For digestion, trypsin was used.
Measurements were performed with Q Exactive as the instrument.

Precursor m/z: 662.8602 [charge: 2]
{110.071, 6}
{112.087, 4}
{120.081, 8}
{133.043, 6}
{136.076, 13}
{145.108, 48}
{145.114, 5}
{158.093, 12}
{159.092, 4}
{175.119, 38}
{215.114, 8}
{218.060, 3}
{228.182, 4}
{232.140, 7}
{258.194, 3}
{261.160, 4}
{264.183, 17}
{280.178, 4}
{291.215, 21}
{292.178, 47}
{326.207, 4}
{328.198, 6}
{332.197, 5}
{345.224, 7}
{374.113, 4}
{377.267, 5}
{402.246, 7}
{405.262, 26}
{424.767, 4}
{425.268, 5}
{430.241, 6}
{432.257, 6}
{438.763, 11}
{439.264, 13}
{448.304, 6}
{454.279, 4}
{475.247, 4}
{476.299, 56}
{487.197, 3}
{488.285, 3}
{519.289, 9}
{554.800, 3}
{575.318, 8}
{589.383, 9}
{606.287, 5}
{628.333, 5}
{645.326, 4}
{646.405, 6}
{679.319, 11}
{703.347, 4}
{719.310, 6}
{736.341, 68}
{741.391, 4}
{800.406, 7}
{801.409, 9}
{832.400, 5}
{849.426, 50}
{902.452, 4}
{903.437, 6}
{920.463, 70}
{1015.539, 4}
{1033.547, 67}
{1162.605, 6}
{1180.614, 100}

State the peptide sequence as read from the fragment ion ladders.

Given a precursor m/z of 662.8602 and a charge of 2+, the neutral mass equals 1323.706 Da.

y fragments, read from the C-terminus, starting with one water and one proton (19.018):
y1 175.119: +156.101 = R
y2 232.140: +57.021 = G
y3 345.224: +113.084 = L/I
y4 432.257: +87.033 = S
y5 519.289: +87.032 = S
y6 679.319: +160.030 = C(+57.02)
y7 736.341: +57.022 = G
y8 849.426: +113.085 = L/I
y9 920.463: +71.037 = A
y10 1033.547: +113.084 = L/I
From the last y ion to the whole peptide (MH+): 291.17 = F with the terminal +144.10

b series, reading in from the N-terminus, initial value a proton (1.007):
b1 292.178: +291.171 = F with the terminal +144.10
b2 405.262: +113.084 = L/I
b3 476.299: +71.037 = A
b4 589.383: +113.084 = L/I
b5 646.405: +57.022 = G

For the matched peptide, [iTRAQ4plex]-FLALGC[Carbamidomethyl]SSLGR, the calculated mass is 1323.709 Da. Telling L from I takes more than these masses.

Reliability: high
Identified fragments:
* 112.087 = imm R-NH3
* 120.081 = imm F
* 133.043 = imm C(cam)
* 145.108 = tag ion
* 158.093 = y1-NH3
* 175.119 = y1
* 215.114 = y2-NH3
* 218.060 = internal GC[Carbamidomethyl]
* 232.140 = y2
* 264.183 = a1
* 292.178 = b1
* 328.198 = y3-NH3
* 345.224 = y3
* 377.267 = a2
* 405.262 = b2
* 432.257 = y4
* 448.304 = a3
* 476.299 = b3
* 519.289 = y5
* 589.383 = b4
* 646.405 = b5
* 679.319 = y6
* 719.310 = y7-NH3
* 736.341 = y7
* 832.400 = y8-NH3
* 849.426 = y8
* 902.452 = y9-H2O
* 903.437 = y9-NH3
* 920.463 = y9
* 1015.539 = y10-H2O
* 1033.547 = y10